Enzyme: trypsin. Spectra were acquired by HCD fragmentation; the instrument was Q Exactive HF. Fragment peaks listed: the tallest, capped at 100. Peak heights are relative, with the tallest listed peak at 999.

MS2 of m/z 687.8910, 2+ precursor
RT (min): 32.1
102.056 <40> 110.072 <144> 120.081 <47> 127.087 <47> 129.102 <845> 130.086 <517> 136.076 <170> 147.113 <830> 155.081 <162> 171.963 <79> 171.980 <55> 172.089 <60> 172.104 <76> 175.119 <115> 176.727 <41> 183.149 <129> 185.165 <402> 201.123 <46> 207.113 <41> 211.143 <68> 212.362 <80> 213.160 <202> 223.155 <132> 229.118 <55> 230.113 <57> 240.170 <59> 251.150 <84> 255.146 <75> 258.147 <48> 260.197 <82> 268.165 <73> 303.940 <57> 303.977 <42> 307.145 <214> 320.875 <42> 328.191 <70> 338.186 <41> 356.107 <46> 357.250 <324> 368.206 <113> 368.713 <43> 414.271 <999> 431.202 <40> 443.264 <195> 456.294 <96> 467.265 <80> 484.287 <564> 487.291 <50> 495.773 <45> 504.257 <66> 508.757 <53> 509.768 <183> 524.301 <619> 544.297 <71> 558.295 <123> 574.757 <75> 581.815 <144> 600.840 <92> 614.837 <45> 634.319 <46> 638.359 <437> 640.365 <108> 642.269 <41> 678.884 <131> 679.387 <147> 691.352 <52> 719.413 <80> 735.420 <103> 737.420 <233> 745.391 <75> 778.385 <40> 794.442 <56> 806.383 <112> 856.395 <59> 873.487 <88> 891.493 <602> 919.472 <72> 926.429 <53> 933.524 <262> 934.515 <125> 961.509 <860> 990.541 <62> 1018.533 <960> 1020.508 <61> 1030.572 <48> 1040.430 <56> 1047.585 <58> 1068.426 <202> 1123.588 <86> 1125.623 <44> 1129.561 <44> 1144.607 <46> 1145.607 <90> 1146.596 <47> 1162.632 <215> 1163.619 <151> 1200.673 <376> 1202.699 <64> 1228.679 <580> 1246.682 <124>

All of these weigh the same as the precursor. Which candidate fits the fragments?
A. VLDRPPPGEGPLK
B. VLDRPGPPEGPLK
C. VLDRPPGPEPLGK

Candidate B, VLDRPGPPEGPLK. Ion types: b and y; matched: 20 for A, 24 for B and 18 for C.

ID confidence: 99%
Fragment ions:
Imm-E	102.06
PG-CO internal	127.09
y1-H2O	129.10
y1-NH3	130.09
y1	147.11
PG internal	155.08
PL-CO internal	183.15
a2	185.17
LD-CO internal	201.12
PL internal	211.14
b2	213.16
LD internal	229.12
y2	260.20
GPL internal	268.17
b3	328.19
y3	357.25
b7(2+)	368.21
y4	414.27
a4	456.29
b4-NH3	467.27
b4	484.29
b10(2+)	509.77
y10(2+)	524.30
b11(2+)	558.30
y11(2+)	581.82
b12(2+)	614.84
b6	638.36
y6	640.37
precursor-H2O(2+)	678.88
precursor-H2O(2+) 13C	679.39
y7-H2O	719.41
b7	735.42
y7	737.42
y8	794.44
y9-H2O	873.49
y9	891.49
b9	961.51
a10	990.54
b10	1018.53
y10-NH3	1030.57
y10	1047.59
y11-H2O	1144.61
y11-NH3	1145.61
y11	1162.63
a12	1200.67
b12	1228.68